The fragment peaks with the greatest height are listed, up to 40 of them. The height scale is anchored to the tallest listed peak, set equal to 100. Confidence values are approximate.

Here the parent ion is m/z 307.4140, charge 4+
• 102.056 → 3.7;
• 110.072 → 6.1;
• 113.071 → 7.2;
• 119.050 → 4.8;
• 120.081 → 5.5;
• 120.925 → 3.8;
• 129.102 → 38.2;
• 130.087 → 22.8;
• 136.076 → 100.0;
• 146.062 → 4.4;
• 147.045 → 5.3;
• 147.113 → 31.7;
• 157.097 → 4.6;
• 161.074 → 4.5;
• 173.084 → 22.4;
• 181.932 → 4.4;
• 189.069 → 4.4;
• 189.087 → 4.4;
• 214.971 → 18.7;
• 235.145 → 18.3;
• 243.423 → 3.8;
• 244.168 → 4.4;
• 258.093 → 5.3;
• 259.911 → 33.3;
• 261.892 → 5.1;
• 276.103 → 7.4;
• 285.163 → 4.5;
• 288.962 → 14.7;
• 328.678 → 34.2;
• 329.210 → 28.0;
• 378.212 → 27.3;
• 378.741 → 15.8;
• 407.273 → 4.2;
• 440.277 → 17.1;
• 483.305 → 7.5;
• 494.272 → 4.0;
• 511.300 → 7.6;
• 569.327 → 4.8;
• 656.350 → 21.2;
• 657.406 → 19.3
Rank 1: GMSPVVSEHRK, firm
PTMs: none
Chemical formula: C51H87N17O16S
Intensity explained: 40%
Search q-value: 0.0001
Residues the ladder does not order: G1-M2, P4-V5, H9-R10
Annotation: y1-H2O+ (129.102), y5++ (328.678), y1+ (147.113), y6++ (378.212), y1-NH3+ (130.087), y5+ (656.350), y3+ (440.277), b3+ (276.103), imm(H) (110.072), b3-H2O+ (258.093), y4+ (569.327), a2+ (161.074), y4++ (285.163), b2+ (189.069), imm(E) (102.056)

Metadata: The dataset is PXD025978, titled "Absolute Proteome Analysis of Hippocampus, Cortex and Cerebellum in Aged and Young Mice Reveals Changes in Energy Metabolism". Derived from Mus musculus. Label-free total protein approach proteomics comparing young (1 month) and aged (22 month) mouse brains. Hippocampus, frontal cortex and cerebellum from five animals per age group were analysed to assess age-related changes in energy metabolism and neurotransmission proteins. The sample: strain: C57BL/10J; extract: SDS lysate, MED FASP LysC and trypsin digest. The proteins were cleaved with trypsin. Mass spectrometer: Q Exactive HF. Fragmentation method: HCD.